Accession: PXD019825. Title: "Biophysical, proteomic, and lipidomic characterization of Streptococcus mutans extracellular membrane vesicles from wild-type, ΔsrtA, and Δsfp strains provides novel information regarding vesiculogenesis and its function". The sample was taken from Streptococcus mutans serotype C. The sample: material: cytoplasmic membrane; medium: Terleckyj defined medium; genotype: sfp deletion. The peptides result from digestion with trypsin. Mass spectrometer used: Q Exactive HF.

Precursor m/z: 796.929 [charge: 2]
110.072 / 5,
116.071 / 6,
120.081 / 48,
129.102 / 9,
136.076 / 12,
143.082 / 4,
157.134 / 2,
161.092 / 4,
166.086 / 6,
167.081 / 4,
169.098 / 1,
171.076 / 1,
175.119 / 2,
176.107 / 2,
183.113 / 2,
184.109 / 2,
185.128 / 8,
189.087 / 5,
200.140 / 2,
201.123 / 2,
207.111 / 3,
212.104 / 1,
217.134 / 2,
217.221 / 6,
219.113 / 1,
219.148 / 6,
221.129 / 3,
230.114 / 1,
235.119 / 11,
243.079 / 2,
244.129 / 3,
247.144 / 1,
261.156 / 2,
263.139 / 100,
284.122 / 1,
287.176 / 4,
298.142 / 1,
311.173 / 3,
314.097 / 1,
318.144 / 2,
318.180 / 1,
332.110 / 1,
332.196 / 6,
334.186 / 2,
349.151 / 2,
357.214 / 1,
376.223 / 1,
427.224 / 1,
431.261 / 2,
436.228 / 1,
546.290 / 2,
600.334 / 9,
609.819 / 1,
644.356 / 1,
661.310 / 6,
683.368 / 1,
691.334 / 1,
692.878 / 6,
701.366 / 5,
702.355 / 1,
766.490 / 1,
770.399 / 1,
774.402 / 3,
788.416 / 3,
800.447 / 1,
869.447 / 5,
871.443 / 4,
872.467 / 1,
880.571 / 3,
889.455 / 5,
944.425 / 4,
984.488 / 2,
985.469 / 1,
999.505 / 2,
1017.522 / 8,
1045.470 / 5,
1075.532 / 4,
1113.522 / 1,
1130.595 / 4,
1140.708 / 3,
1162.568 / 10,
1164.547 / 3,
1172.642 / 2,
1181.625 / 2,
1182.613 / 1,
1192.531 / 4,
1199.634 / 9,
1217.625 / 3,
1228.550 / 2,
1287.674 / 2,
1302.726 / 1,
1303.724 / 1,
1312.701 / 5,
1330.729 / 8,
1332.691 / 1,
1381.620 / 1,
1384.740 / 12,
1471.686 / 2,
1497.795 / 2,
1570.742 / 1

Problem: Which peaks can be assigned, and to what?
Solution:
* 120.081 = imm F
* 161.092 = int(TS-28)
* 166.086 = y1
* 171.076 = int(TS-18)
* 183.113 = int(LS-18)
* 189.087 = int(TS)
* 201.123 = int(LS)
* 212.104 = int(TQ-18)
* 230.114 = int(TQ)
* 244.129 = b2
* 263.139 = y2
* 357.214 = b3
* 376.223 = y3
* 427.224 = b4-17
* 436.228 = b9-18^2
* 600.334 = b6
* 683.368 = b7-18
* 770.399 = b8-18
* 788.416 = b8
* 871.443 = b9-18
* 889.455 = b9
* 999.505 = b10-18
* 1017.522 = b10
* 1130.595 = b11
* 1199.634 = b12-18
* 1217.625 = b12
* 1302.726 = a13
* 1303.724 = a13 isotope
* 1312.701 = b13-18
* 1330.729 = b13
* 1332.691 = y13-17

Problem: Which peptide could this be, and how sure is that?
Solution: KDLSGVTSTQISLPF
Estimated confidence: almost certain, 99%
Close rivals: none

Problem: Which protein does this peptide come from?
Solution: Chaperone protein DnaK (dnaK, O06942), residues 241 to 255.

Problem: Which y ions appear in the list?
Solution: y1, y2 and y3.